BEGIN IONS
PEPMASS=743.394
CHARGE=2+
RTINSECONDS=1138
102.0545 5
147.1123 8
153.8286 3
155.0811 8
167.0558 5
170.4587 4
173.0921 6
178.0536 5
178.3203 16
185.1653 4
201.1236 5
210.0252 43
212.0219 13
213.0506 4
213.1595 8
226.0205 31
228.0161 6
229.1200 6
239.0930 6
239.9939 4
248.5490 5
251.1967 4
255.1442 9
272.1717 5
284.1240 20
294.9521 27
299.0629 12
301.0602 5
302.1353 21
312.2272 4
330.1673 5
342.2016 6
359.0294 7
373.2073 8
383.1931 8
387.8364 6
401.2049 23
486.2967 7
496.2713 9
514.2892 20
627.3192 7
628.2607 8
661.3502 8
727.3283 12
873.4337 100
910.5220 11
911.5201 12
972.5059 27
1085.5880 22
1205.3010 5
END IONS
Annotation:
| m/z | ion |
|---|---|
| 873.4337 | y8 |
| 972.5059 | y9 |
| 401.2049 | b4 |
| 1085.5880 | y10 |
| 302.1353 | b3 |
| 284.1240 | b3-H2O |
| 514.2892 | b5 |
| 661.3502 | y6 |
| 383.1931 | b4-H2O |
| 147.1123 | y1 |
| 155.0811 | b2-H2O |
| 213.1595 | int(VL) |
| 373.2073 | a4 |
| 628.2607 | int(PDSQEA) |
| 486.2967 | a5 |
| 173.0921 | b2 |
| 342.2016 | int(EVL) |
| 229.1200 | int(EV) |
| 201.1236 | int(EV-CO) |
| 102.0545 | imm E |
| 330.1673 | int(TEV) |
| 312.2272 | int(VLV) |
| 185.1653 | int(VL-CO) |
Proposed peptide: ATEVLVPDSQEAVK 0.99
Mods: none
Calculated mass: 1484.7722 Da
Source protein: replication Timing regulatory factor 1 S homeolog isoform X1 (rif1.S, A0A1L8EP28)
Position in protein: 1227-1240
Organism: Xenopus laevis
Measured neutral mass: 1484.773 Da
Residues whose order the peaks leave open: A1-T2, P7-D8, S9-V13

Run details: This sample is of Xenopus laevis origin. Sample conditions: material: egg extract replicating chromatin; fraction: band 02. Proteolysis: trypsin. MS used: Orbitrap Fusion Lumos.